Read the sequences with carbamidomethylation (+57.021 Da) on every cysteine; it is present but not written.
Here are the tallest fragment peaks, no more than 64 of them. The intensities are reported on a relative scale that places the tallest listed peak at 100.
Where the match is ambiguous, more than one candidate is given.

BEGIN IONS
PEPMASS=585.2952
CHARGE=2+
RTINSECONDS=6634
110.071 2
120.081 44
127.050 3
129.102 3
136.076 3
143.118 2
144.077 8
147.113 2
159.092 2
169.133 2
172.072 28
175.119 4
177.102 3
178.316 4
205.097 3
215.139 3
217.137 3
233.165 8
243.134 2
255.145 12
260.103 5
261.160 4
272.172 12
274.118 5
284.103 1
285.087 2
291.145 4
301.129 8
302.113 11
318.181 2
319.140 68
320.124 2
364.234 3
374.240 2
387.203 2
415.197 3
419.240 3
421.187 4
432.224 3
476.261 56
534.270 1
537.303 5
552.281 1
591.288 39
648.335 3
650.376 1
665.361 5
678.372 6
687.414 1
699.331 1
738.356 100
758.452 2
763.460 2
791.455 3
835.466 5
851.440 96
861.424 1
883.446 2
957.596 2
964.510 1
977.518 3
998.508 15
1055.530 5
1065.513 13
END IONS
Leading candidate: NGFLFDGFPR
How sure: 90%
Modifications: none; Molecular formula: C56H76N14O14; Mass error: +7.9 ppm; Explained intensity: 82%; Bonds covered: 9 of 9
Fragment matches: 175.119 [y1], 272.172 [y2], 419.240 [y3], 476.261 [y4], 591.288 [y5], 738.356 [y6], 851.440 [y7], 998.508 [y8], 1055.530 [y9], 172.072 [b2], 319.140 [b3], 432.224 [b4], 255.145 [y2-NH3], 301.129 [b3-H2O], 302.113 [b3-NH3], 415.197 [b4-NH3], 144.077 [a2], 291.145 [a3], 177.102 [int GF-CO], 205.097 [int GF], 233.165 [int FL-CO], 261.160 [int FL], 318.181 [int GFL], 320.124 [int FDG], 120.081 [F immonium]

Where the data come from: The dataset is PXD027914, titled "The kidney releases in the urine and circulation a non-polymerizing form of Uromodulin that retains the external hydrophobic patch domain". Experimental condition: organism: Homo sapiens; method: Orbitrap Fusion Lumos, trypsin digest, EThcD. Protease used: trypsin. The method of fragmentation was HCD.